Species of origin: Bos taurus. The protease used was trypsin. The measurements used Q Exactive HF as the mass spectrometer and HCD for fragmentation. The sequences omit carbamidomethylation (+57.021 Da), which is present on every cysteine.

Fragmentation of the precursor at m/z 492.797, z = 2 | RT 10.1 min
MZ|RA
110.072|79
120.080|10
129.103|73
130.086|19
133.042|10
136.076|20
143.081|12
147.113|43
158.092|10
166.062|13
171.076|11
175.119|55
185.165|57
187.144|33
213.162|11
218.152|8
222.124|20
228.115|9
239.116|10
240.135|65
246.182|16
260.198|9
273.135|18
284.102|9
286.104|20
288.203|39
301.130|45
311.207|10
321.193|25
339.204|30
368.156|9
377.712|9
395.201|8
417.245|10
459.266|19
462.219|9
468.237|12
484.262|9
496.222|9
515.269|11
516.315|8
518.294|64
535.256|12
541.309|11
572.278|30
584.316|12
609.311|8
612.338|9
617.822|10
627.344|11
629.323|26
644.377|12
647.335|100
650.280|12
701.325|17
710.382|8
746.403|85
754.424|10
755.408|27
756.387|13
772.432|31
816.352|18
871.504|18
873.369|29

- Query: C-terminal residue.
  K, that is, lysine.

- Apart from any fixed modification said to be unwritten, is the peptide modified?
  Negative.

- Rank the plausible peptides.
  * IVQQQQLK	secure, 99%

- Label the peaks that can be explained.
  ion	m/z
y1-18	129.10
y1-17	130.09
y1	147.11
a2	185.17
b2	213.16
y2	260.20
y4	516.32
y5-17	627.34
y5	644.38
y6-17	755.41
y6	772.43
y7	871.50

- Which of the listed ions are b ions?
  b2.

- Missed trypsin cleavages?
  None were missed.

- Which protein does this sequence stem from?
  Leydig cell tumor 10 kDa protein homolog (Q148I0), residues 44 to 51; the same sequence is also encoded elsewhere (other genes: 2).

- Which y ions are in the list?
  y1, y2, y4, y5, y6 and y7.